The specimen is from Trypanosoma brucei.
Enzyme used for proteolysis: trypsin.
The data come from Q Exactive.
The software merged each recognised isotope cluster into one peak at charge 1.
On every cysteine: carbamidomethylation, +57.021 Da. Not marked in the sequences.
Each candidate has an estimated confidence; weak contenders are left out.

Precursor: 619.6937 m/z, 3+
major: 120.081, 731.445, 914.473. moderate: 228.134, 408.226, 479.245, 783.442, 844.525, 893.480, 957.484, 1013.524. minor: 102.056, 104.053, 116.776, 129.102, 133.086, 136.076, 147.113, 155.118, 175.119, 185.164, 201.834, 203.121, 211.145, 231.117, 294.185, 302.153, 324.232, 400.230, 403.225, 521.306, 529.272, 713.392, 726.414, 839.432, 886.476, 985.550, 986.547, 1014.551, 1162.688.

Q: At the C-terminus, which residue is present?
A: Lysine, K.

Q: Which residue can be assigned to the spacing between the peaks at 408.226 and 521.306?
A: The gap amounts to 113.080; the matching residue is leucine or isoleucine (L/I) at residue mass 113.084.

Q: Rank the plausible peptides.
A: IRDLIN(deam)GMVLPLLNFK
Match probability: 95%
Next best: -

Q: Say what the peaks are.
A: {"104.053": "imm M", "120.081": "imm F", "129.102": "y1-H2O", "147.113": "y1", "203.121": "internal MV-CO", "211.145": "internal LP", "228.134": "internal LN", "231.117": "internal MV", "294.185": "y2", "408.226": "y3", "521.306": "y4", "726.414": "b6", "731.445": "y6", "783.442": "b7", "844.525": "y7", "886.476": "a8", "914.473": "b8"}

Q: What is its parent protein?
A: Esag5 (BES33S02, G1CRK9), residues 423 to 438 (not unique: other genes encoding it, 2).

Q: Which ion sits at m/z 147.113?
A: mz=147.113; ion=y1; description=the last residue (K), charge 1+

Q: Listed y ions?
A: y1, y2, y3, y4, y6 and y7.

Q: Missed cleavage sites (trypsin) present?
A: The chain stayed uncut after R2, which makes 1.